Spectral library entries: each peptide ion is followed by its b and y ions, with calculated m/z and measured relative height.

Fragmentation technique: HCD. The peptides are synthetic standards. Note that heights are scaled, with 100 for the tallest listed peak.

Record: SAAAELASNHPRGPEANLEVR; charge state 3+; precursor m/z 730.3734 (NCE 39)
<pre>
mz:159.08 rel:100 ion:b2
mz:175.12 rel:75 ion:y1
mz:230.11 rel:75 ion:b3
mz:274.19 rel:57 ion:y2
mz:301.15 rel:19 ion:b4
mz:430.19 rel:10 ion:b5
mz:619.34 rel:35 ion:y11++
mz:687.87 rel:14 ion:y12++
mz:701.39 rel:10 ion:y6
mz:744.89 rel:6 ion:y13++
mz:780.38 rel:7 ion:b16++
mz:788.40 rel:44 ion:y14++
mz:815.39 rel:14 ion:b9
mz:823.92 rel:64 ion:y15++
mz:880.46 rel:49 ion:y16++
mz:927.49 rel:13 ion:y8
mz:944.98 rel:38 ion:y17++
mz:980.50 rel:28 ion:y18++
mz:984.51 rel:27 ion:y9
mz:1016.02 rel:15 ion:y19++
</pre>

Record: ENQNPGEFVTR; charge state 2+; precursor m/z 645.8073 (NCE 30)
<pre>
mz:175.12 rel:5 ion:y1
mz:244.09 rel:5 ion:b2
mz:276.17 rel:7 ion:y2
mz:372.15 rel:6 ion:b3
mz:375.24 rel:5 ion:y3
mz:403.21 rel:12 ion:y7++
mz:460.24 rel:2 ion:y8++
mz:486.19 rel:4 ion:b4
mz:522.30 rel:14 ion:y4
mz:524.26 rel:1 ion:y9++
mz:651.35 rel:5 ion:y5
mz:708.37 rel:11 ion:y6
mz:805.42 rel:100 ion:y7
mz:919.46 rel:24 ion:y8
mz:1047.52 rel:5 ion:y9
</pre>

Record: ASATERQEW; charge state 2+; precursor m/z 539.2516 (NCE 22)
<pre>
mz:159.08 rel:35 ion:b2
mz:205.10 rel:71 ion:y1
mz:230.11 rel:4 ion:b3
mz:331.16 rel:11 ion:b4
mz:334.14 rel:9 ion:y2
mz:372.69 rel:2 ion:b7++
mz:424.70 rel:6 ion:y6++
mz:437.21 rel:24 ion:b8++
mz:460.22 rel:39 ion:y7++
mz:462.20 rel:4 ion:y3
mz:503.73 rel:21 ion:y8++
mz:616.30 rel:11 ion:b6
mz:618.30 rel:19 ion:y4
mz:744.36 rel:21 ion:b7
mz:747.34 rel:37 ion:y5
mz:848.39 rel:66 ion:y6
mz:873.41 rel:100 ion:b8
mz:919.43 rel:58 ion:y7
mz:1006.46 rel:8 ion:y8
</pre>

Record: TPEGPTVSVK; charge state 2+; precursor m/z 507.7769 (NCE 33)
<pre>
mz:147.11 rel:34 ion:y1
mz:199.11 rel:31 ion:b2
mz:315.69 rel:4 ion:y6++
mz:333.21 rel:12 ion:y3
mz:385.17 rel:4 ion:b4
mz:457.25 rel:100 ion:y9++
mz:630.38 rel:13 ion:y6
mz:687.40 rel:42 ion:y7
mz:816.45 rel:31 ion:y8
mz:913.50 rel:9 ion:y9
</pre>

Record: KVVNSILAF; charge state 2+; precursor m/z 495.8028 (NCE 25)
<pre>
mz:166.09 rel:100 ion:y1
mz:228.17 rel:1 ion:b2
mz:237.12 rel:57 ion:y2
mz:321.20 rel:10 ion:b6++
mz:327.24 rel:4 ion:b3
mz:350.21 rel:5 ion:y3
mz:377.74 rel:16 ion:b7++
mz:413.26 rel:4 ion:b8++
mz:441.28 rel:1 ion:b4
mz:463.29 rel:1 ion:y4
mz:528.31 rel:8 ion:b5
mz:641.40 rel:43 ion:b6
mz:754.48 rel:77 ion:b7
mz:825.52 rel:72 ion:b8
</pre>